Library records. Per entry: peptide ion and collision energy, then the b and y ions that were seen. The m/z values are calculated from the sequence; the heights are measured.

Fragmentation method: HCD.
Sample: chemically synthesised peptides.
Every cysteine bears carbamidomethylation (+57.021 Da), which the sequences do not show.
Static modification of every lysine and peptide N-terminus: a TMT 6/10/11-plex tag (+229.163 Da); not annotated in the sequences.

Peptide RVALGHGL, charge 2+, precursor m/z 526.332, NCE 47
<pre>
mz[132.1019]=210 y(1)
mz[189.1234]=120 y(2)
mz[326.1823]=430 y(3)
mz[335.2341]=110 b(4)++
mz[363.7448]=460 b(5)++
mz[383.2037]=150 y(4)
mz[386.2713]=570 b(1)
mz[432.2743]=240 b(6)++
mz[460.7850]=140 b(7)++
mz[485.3397]=140 b(2)
mz[496.2878]=50 y(5)
mz[556.3768]=380 b(3)
mz[669.4609]=440 b(4)
mz[726.4824]=1000 b(5)
</pre>

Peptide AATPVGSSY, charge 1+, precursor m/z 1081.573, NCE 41
<pre>
mz[182.0812]=50 y(1)
mz[269.1132]=60 y(2)
mz[301.2073]=920 b(1)
mz[372.2444]=1000 b(2)
mz[473.2921]=480 b(3)
mz[570.3448]=20 b(4)
mz[609.2878]=20 y(6)
mz[669.4133]=50 b(5)
mz[726.4348]=20 b(6)
</pre>

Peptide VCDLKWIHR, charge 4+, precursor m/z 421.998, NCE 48
<pre>
mz[156.5926]=50 y(2)++
mz[175.1190]=900 y(1)
mz[312.1779]=520 y(2)
mz[329.2386]=730 b(1)
mz[425.2619]=320 y(3)
mz[484.8032]=70 y(5)++
mz[489.2693]=310 b(2)
mz[537.8228]=80 b(5)++
mz[604.2962]=1000 b(3)
mz[611.3412]=180 y(4)
mz[717.3802]=50 b(4)
</pre>

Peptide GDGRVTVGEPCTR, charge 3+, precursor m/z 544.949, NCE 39
<pre>
mz[175.1190]=300 y(1)
mz[267.1287]=80 y(4)++
mz[276.1666]=50 y(2)
mz[287.1917]=20 b(1)
mz[308.1742]=300 b(4)++
mz[357.7084]=20 b(5)++
mz[402.2186]=600 b(2)
mz[408.2323]=50 b(6)++
mz[457.7665]=60 b(7)++
mz[459.2401]=20 b(3)
mz[486.2772]=180 b(8)++
mz[533.2501]=710 y(4)
mz[550.7985]=1000 b(9)++
mz[599.3249]=130 b(10)++
mz[616.3142]=970 y(11)++
mz[679.3402]=160 b(11)++
mz[719.3141]=440 y(6)
mz[729.8641]=80 b(12)++
mz[818.3825]=130 y(7)
mz[919.4302]=160 y(8)
mz[1018.4986]=80 y(9)
mz[1100.5897]=20 b(9)
</pre>